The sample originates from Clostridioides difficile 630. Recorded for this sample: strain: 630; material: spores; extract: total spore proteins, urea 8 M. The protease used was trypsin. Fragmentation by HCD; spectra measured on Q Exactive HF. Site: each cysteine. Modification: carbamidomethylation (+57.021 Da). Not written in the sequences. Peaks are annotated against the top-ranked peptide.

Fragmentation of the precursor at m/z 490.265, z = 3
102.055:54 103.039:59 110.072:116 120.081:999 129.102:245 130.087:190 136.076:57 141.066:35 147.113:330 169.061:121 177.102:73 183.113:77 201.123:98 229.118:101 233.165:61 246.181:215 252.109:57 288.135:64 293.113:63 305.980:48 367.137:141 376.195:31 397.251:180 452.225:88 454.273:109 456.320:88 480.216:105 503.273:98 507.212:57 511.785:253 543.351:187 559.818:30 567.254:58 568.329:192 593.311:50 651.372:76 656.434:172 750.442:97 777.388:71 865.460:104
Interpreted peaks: 102.055 is a1, 110.072 is immonium H, 120.081 is immonium F, 129.102 is y1-18, 130.087 is y1-17, 147.113 is y1, 169.061 is b2-18, 183.113 is int. IS-18, 201.123 is int. IS, 229.118 is int. LD, 246.181 is y2, 252.109 is int. NH, 367.137 is int. DNH, 397.251 is y7^2, 452.225 is int. NHIS, 454.273 is y8^2, 456.320 is y4, 503.273 is y9-17^2, 511.785 is y9^2, 543.351 is y5, 559.818 is y10-17^2, 568.329 is y10^2, 656.434 is y6
Match: EGFLDNHISPLVK
Reliability: very high, 99%
Mods: none; Elemental formula: C67H105N17O20; Theoretical neutral mass: 1467.7722 Da; Bonds covered: 9 of 12; From protein: Methyltransferase (CD630_06730, Q189L5); Location: 122-134; Stretches of unproven order: E1-F3, P10-L11